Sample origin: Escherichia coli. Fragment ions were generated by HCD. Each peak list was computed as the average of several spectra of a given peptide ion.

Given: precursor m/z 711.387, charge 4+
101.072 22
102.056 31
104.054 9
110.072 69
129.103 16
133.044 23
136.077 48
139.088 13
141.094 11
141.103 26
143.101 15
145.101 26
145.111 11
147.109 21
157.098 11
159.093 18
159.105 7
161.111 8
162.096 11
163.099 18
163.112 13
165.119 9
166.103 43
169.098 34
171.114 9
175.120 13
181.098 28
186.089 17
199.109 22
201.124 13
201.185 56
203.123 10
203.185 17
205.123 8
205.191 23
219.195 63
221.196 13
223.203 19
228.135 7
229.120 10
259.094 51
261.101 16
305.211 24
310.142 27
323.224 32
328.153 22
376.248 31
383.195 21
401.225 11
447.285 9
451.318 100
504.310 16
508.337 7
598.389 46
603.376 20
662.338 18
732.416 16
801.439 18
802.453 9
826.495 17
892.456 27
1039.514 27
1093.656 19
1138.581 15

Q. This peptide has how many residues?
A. Peptide length = 21 residues.

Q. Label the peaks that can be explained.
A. {"y_1": 451.318, "y_2": 598.389, "y_4": 826.495, "y_7": 1093.656, "b_1": 376.248, "b_2": 447.285, "b_3": 504.310, "b_4": 603.376, "b_5": 732.416, "b_6": 892.456, "b_7": 1039.514, "b_8": 1138.581, "AGV internal": 228.135, "PTE-H2O internal": 310.142, "PTE internal": 328.153, "PAVD internal": 383.195, "immonium Q": 101.072, "immonium E": 102.056, "immonium C(cam)": 133.044, "cleaved tag": 305.211}

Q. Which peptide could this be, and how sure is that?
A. [iTRAQ8plex]-AAGVEC[Carbamidomethyl]FVQGVPTEPAVDLFK[iTRAQ8plex], 0.99

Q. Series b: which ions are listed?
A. b1, b2, b3, b4, b5, b6, b7 and b8.

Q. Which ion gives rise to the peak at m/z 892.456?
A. The identity of the m/z 892.456 peak is b_6: the first 6 residues (AAGVEC), charge 1+.

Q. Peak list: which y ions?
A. y1, y2, y4 and y7.